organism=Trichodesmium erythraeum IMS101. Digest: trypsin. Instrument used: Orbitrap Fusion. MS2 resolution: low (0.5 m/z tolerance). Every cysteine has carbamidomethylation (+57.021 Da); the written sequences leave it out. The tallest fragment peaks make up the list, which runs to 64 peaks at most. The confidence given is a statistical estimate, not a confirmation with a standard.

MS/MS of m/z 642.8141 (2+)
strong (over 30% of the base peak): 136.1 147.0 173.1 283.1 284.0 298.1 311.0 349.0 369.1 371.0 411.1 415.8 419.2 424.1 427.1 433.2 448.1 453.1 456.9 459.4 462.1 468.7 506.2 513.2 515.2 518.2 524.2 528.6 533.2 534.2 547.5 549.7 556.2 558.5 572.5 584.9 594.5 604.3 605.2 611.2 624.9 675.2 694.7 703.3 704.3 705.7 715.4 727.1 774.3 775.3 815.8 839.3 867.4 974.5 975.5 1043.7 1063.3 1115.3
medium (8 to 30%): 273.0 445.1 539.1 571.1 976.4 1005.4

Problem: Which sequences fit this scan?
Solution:
1. YFEAAVAAGGNSK 99%

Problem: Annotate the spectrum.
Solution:
  147.0 y1+
  283.1 a2+
  311.0 b2+
  445.1 y5-NH3+
  462.1 y5+
  533.2 y6+
  534.2 y6+ isotope
  604.3 y7+
  703.3 y8+
  774.3 y9+
  974.5 y11+
  975.5 y11+ isotope

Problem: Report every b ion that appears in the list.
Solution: b2.

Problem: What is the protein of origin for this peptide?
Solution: Aspartyl/glutamyl-tRNA(Asn/Gln) amidotransferase subunit B (gatB, Q10XY9), residues 346 to 358.

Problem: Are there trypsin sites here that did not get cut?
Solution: No.

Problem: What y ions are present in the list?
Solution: y1, y5, y6, y7, y8, y9 and y11.